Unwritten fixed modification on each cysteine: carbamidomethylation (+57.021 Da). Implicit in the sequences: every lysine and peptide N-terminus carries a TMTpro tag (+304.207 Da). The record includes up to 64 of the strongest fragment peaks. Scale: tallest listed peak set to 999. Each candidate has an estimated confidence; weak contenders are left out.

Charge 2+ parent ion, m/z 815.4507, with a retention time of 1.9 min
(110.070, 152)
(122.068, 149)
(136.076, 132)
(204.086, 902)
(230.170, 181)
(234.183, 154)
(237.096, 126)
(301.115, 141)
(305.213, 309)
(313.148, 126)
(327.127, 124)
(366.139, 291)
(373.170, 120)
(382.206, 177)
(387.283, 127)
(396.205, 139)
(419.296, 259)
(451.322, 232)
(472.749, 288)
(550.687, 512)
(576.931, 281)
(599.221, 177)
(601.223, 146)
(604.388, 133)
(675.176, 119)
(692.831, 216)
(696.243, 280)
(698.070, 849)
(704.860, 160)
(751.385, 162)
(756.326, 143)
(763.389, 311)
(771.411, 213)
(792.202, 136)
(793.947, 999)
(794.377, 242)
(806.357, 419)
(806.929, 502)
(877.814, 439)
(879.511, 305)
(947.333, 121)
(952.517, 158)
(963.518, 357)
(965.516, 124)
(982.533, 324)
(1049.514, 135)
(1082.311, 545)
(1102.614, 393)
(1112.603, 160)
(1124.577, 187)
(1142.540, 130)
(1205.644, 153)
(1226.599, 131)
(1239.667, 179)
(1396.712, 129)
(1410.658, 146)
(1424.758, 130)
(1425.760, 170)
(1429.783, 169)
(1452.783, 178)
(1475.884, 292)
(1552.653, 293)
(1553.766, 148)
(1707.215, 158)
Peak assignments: nothing assigned
Top candidate: none found
Measured neutral mass: 1628.887 Da

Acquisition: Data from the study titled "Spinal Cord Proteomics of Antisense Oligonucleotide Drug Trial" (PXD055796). The sample derives from Homo sapiens. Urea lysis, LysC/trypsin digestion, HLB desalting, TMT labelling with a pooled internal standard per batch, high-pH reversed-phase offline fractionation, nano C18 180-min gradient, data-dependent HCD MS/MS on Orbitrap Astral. Recorded for this sample: run type: fraction series; material: spinal cord tissue; extract: high-pH reversed-phase peptide fraction; fraction: 43. Proteins were cut into peptides with trypsin. Precursors were fragmented using HCD; instrument: Orbitrap Astral.